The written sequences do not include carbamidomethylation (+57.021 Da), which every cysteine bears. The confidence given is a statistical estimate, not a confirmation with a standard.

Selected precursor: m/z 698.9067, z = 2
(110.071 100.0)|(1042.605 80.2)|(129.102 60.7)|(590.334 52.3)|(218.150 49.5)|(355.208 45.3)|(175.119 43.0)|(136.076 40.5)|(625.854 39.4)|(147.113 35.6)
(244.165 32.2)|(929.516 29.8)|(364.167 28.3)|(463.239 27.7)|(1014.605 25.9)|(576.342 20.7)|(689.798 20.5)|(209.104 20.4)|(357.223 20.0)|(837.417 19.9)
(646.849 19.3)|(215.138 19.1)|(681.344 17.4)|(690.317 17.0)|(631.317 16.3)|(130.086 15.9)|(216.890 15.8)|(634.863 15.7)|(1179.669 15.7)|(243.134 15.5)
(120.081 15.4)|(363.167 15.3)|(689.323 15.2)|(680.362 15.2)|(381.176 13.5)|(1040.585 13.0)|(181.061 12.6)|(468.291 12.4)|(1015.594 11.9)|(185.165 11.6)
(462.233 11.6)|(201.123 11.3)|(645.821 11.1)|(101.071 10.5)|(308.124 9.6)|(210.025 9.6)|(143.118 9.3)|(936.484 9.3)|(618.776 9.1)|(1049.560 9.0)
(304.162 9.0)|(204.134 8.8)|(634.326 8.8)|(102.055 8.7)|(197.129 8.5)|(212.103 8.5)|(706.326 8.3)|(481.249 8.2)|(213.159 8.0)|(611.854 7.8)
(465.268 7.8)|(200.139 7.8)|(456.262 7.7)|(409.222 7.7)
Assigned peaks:
y1	147.113
y2	218.150
y3	355.208
y4	468.291
y9	1040.585
b2	201.123
b3	357.223
b8	929.516
b8 2+	465.268
b9	1042.605
b10	1179.669
b10 2+	590.334
b11 2+	625.854
y1-H2O	129.102
y1-NH3	130.086
y2-H2O	200.139
b8-H2O 2+	456.262
a9	1014.605
int HA	209.104
int FQS	363.167
Q immonium	101.071
H immonium	110.071
F immonium	120.081
ID: LSRPFQSIIHAK, 99%
Monoisotopic mass: 1395.7987 Da | Error: +0.1 ppm | Explained intensity: 53% | Cleavages seen: 6 of 11 | Protein: Mitogen-activated protein kinase 14 (Mapk14, P47811) | Position in protein: 55-66 | Measured neutral mass: 1395.799 Da

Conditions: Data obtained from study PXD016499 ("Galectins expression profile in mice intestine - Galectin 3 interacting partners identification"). The sample analysed here came from Mus musculus. Recorded for this sample: strain: C57BL/6; material: jejunum enterocytes. Enzyme used for proteolysis: trypsin. For these spectra the fragmentation method was HCD.